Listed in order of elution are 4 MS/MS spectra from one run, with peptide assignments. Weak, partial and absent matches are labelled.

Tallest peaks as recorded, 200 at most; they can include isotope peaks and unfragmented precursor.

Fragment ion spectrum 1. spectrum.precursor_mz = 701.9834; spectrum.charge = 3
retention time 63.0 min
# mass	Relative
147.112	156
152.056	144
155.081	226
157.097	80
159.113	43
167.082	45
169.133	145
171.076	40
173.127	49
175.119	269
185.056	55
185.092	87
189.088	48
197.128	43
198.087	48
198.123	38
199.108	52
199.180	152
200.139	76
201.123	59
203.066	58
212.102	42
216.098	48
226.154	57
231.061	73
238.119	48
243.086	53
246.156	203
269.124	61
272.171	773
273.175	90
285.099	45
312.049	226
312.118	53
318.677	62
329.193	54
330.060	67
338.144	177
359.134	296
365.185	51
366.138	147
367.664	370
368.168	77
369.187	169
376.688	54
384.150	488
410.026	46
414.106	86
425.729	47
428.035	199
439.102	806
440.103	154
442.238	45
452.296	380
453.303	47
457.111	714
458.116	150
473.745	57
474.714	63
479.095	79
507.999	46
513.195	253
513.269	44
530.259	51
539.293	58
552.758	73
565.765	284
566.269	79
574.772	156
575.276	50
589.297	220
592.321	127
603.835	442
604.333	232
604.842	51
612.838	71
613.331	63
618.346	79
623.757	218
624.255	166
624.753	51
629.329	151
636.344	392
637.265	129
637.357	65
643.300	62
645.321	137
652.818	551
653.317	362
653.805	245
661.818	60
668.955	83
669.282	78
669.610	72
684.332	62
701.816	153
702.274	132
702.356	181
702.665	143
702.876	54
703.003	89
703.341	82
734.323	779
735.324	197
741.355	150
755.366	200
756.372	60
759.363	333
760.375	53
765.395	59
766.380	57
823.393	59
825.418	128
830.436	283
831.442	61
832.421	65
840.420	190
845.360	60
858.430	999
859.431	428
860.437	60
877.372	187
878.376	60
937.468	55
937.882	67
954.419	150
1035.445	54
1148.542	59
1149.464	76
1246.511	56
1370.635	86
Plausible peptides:
#1 KSSEGGVGGVPGGGDEPPTS(ph)PR - strong
#2 KSSEGGVGGVPGGGDEPPT(ph)SPR - very weak
The doubt is over which residue is modified.
Chemical formula: C83H135N26O36P | Share of listed intensity explained: 45% | Protein: Insulin receptor substrate 2 (IRS2, F7DE94) | Observed mass: 2102.928 Da
Interpreted peaks for the first candidate: y1 +R = 175.119 | y2 +P = 272.171 | y5 +PTS(ph) = 637.265 | y6 +P = 734.323 | y6++ = 367.664 | y11 = 1149.464 | y12 +P = 1246.511 | y12++ = 623.757 | b7 = 645.321 | b9 +GG = 759.363 | b10 +V = 858.430 | y4-H3PO4 = 442.238 | y5-H3PO4 = 539.293 | y6-H3PO4 = 636.344 | y6-H3PO4++ = 318.677 | y7-H3PO4 = 765.395 | y7-H2O = 845.360 | y12-H3PO4 = 1148.542 | y12-H3PO4++ = 574.772 | y14-H3PO4++ = 652.818 | b2-H2O = 198.123 | b2-NH3 = 199.108 | b8-H2O = 684.332 | b9-H2O = 741.355 | b10-H2O = 840.420 | b11-H2O = 937.468 | a10 = 830.436 | internal PGG = 212.102 | internal PGGG = 269.124 | internal PGGGD = 384.150 | internal PGGGDE = 513.195 | y2 iso1 = 273.175 | y6++ iso1 = 368.168 | y12-H3PO4++ iso1 = 575.276 | y12++ iso1 = 624.255 | y12++ iso2 = 624.753 | y14-H3PO4++ iso1 = 653.317 | y6 iso1 = 735.324 | a10 iso1 = 831.442 | b10 iso1 = 859.431 | b10 iso2 = 860.437

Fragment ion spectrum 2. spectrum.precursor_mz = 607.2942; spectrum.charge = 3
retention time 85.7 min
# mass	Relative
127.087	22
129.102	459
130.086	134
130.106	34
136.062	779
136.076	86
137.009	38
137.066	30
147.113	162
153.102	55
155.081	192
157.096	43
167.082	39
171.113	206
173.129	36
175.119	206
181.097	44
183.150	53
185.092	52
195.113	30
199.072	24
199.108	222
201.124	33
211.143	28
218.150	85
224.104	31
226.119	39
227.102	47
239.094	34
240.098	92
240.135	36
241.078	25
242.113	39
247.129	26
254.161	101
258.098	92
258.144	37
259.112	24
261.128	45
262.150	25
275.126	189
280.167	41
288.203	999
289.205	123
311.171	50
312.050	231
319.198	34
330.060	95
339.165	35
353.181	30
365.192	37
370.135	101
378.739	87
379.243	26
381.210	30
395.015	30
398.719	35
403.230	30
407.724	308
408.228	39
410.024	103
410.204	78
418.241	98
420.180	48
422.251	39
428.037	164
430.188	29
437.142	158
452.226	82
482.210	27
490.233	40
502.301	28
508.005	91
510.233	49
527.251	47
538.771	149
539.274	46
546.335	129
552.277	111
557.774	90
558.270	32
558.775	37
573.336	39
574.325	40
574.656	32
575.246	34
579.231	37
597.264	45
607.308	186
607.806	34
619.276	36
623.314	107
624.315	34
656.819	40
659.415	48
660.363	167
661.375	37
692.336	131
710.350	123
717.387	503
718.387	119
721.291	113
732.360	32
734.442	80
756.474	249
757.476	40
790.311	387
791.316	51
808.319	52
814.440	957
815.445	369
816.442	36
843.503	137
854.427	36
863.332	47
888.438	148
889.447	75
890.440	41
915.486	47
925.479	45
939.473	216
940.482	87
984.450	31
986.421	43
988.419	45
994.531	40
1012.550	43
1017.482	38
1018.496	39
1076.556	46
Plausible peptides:
#1 LPS(ph)GSGAASPTPGSAVDIR - weak
#2 LPSGS(ph)GAASPTPGSAVDIR - weak
The doubt is over which residue is modified.
Protein: AHNAK nucleoprotein (AHNAK, A0A5F7ZZ82) | Observed mass: 1818.861 Da
Interpreted peaks for the first candidate: y1 +R = 175.119 | y2 +I = 288.203 | y3 +D = 403.230 | y4 +V = 502.301 | y5 +A = 573.336 | y6 +S = 660.363 | y7 +G = 717.387 | y8 +P = 814.440 | y8++ = 407.724 | y9 +T = 915.486 | y10 +P = 1012.550 | b2 +LP = 211.143 | b8 = 721.291 | b9 +S = 808.319 | y8-H2O++ = 398.719 | y10-H2O = 994.531 | b3-H3PO4 = 280.167 | b7-H3PO4 = 552.277 | b8-H3PO4 = 623.314 | b9-H3PO4 = 710.350 | b9-H2O = 790.311 | b11-H2O = 988.419 | a2 = 183.150 | internal PGS-H2O = 224.104 | internal SAV-H2O = 240.135 | internal PGS = 242.113 | internal SAV = 258.144 | internal PTPG = 353.181 | y2 iso1 = 289.205 | y8++ iso1 = 408.228 | b8-H3PO4 iso1 = 624.315 | y7 iso1 = 718.387 | b9-H2O iso1 = 791.316 | y8 iso1 = 815.445 | y8 iso2 = 816.442

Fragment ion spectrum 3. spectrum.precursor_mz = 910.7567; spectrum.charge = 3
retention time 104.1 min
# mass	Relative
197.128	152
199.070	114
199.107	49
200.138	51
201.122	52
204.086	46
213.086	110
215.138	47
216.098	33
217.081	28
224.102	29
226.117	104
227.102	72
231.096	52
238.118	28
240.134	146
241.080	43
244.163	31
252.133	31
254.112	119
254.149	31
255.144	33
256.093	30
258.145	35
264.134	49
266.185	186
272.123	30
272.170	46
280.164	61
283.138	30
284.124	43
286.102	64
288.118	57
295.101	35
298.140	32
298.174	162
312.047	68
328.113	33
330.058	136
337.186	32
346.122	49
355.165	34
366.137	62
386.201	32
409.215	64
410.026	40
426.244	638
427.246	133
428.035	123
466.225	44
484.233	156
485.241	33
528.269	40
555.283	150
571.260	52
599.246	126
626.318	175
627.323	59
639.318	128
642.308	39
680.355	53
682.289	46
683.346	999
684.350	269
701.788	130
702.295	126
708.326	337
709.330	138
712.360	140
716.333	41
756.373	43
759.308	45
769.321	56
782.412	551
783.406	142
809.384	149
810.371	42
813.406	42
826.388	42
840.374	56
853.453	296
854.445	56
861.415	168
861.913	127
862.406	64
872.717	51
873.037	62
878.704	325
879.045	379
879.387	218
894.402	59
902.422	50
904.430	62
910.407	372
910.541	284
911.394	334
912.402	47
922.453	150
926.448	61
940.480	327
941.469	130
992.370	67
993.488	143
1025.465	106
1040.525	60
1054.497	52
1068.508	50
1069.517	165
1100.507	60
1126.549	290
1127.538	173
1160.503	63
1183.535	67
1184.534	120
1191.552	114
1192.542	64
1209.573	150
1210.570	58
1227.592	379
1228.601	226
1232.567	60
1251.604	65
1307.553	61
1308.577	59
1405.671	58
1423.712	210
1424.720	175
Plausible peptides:
#1 GGQAS(ph)PEVTLASEPVTGESAVGAEPGPR - strong
Chemical formula: C111H181N32O46P | Share of listed intensity explained: 52% | Protein: Nestin (NES, A0A1D5Q2E6) | Observed mass: 2729.248 Da
Interpreted peaks: y2 +PR = 272.170 | y4 +PG = 426.244 | y5 +E = 555.283 | y6 +A = 626.318 | y7 +G = 683.346 | y8 +V = 782.412 | y9 +A = 853.453 | y10 +S = 940.480 | y11 +E = 1069.517 | y12 +G = 1126.549 | y13 +T = 1227.592 | y15 +PV = 1423.712 | y15++ = 712.360 | b13 = 1307.553 | y2-NH3 = 255.144 | y4-NH3 = 409.215 | y22-NH3++ = 1068.508 | b8-H3PO4 = 708.326 | b9-H3PO4 = 809.384 | b10-H3PO4 = 922.453 | b11-H3PO4 = 993.488 | b12-H2O = 1160.503 | b13-H3PO4 = 1209.573 | b15-H3PO4 = 1405.671 | internal PV = 197.128 | internal SE-H2O = 199.070 | internal PE-CO = 199.107 | internal VT = 201.122 | internal TL = 215.138 | internal SE = 217.081 | internal PE = 227.102 | internal VTG-H2O = 240.134 | internal PGP = 252.133 | internal VTG = 258.145 | internal PVT-H2O = 280.164 | internal EPG = 284.124 | internal ASE = 288.118 | internal AEP = 298.140 | internal PVT = 298.174 | y4 iso1 = 427.246 | y6 iso1 = 627.323 | y7 iso1 = 684.350 | b8-H3PO4 iso1 = 709.330 | b13-H3PO4 iso1 = 1210.570 | y13 iso1 = 1228.601 | y15 iso1 = 1424.720

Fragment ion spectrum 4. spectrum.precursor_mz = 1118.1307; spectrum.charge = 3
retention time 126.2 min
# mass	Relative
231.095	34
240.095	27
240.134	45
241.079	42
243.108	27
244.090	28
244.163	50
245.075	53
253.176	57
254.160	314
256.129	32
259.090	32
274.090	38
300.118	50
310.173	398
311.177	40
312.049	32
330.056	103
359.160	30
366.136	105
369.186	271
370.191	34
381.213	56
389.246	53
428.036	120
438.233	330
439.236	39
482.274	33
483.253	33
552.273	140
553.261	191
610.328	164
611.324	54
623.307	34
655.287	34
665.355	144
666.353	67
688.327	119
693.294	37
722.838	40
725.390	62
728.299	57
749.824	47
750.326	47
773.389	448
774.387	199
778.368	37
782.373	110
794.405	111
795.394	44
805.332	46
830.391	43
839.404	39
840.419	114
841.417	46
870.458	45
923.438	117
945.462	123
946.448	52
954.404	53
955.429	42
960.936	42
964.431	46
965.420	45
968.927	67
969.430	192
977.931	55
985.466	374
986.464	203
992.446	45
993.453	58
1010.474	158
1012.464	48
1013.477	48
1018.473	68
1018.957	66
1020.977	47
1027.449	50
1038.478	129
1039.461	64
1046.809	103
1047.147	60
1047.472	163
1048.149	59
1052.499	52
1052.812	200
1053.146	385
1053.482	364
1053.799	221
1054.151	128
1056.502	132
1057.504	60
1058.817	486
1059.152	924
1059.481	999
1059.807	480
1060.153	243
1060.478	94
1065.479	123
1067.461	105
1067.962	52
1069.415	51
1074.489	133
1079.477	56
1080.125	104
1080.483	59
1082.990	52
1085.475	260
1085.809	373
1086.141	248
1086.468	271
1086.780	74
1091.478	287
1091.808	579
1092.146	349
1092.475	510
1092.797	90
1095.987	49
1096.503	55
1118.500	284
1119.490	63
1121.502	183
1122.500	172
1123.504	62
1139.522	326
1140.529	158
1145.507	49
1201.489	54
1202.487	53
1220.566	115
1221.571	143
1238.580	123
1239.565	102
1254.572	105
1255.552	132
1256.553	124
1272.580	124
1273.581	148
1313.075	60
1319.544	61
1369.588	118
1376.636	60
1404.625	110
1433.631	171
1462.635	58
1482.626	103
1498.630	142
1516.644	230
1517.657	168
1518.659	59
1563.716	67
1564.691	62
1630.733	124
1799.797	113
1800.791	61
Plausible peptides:
#1 RPDIQYPDATDEDITS(ph)HVES(ph)EELNGAYK - weak
#2 RPDIQYPDATDEDIT(ph)SHVES(ph)EELNGAYK - weak
#3 RPDIQYPDATDEDIT(ph)S(ph)HVESEELNGAYK - very weak
The doubt is over which residue is modified.
Protein: Osteopontin isoform a (SPP1, F7F5M6) | Observed mass: 3351.370 Da
Interpreted peaks for the first candidate: y2 +YK = 310.173 | y3 +A = 381.213 | y4 +G = 438.233 | y5 +N = 552.273 | y6 +L = 665.355 | y7 +E = 794.405 | y8 +E = 923.438 | y12++ = 728.299 | b2 +RP = 254.160 | b3 +D = 369.186 | b4 +I = 482.274 | b5 +Q = 610.328 | b6 +Y = 773.389 | b8 +PD = 985.466 | b9 +A = 1056.502 | b11 +TD = 1272.580 | b13 +ED = 1516.644 | b18++ = 1067.461 | y9-H3PO4 = 992.446 | y10-H3PO4 = 1121.502 | y10-H2O = 1201.489 | y11-H3PO4 = 1220.566 | b9-H2O = 1038.478 | b9-NH3 = 1039.461 | b10-H2O = 1139.522 | b11-H2O = 1254.572 | b11-NH3 = 1255.552 | b13-H2O = 1498.630 | b13-H2O++ = 749.824 | b16-H3PO4 = 1799.797 | b17-H3PO4++ = 968.927 | b18-H3PO4++ = 1018.473 | b19-H3PO4++ = 1082.990 | precursor-H3PO4+++ = 1085.475 | internal EE-CO = 231.095 | internal EE-H2O = 241.079 | internal NGA = 243.108 | internal DE = 245.075 | internal EE = 259.090 | y2 iso1 = 311.177 | b3 iso1 = 370.191 | y4 iso1 = 439.236 | y6 iso1 = 666.353 | b13-H2O++ iso1 = 750.326 | b6 iso1 = 774.387 | b8 iso1 = 986.464 | b9 iso1 = 1057.504 | b18++ iso1 = 1067.962 | precursor-H3PO4+++ iso1 = 1085.809 | precursor-H3PO4+++ iso2 = 1086.141 | precursor-H3PO4+++ iso3 = 1086.468 | y10-H3PO4 iso1 = 1122.500 | y10-H3PO4 iso2 = 1123.504 | b10-H2O iso1 = 1140.529 | y10-H2O iso1 = 1202.487 | y11-H3PO4 iso1 = 1221.571 | b11-NH3 iso1 = 1256.553 | b11 iso1 = 1273.581 | b13 iso1 = 1517.657 | b13 iso2 = 1518.659 | b16-H3PO4 iso1 = 1800.791

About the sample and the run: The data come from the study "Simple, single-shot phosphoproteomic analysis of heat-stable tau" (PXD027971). The study covers Macaca mulatta and Rattus norvegicus. The sample: material: dorsolateral prefrontal cortex; time: 28.6 years of age; age group: aged; extract: heat-stable fraction, TiO2 phosphopeptide enrichment. The proteins had been digested by trypsin. The mass spectrometer used for acquisition was Q Exactive.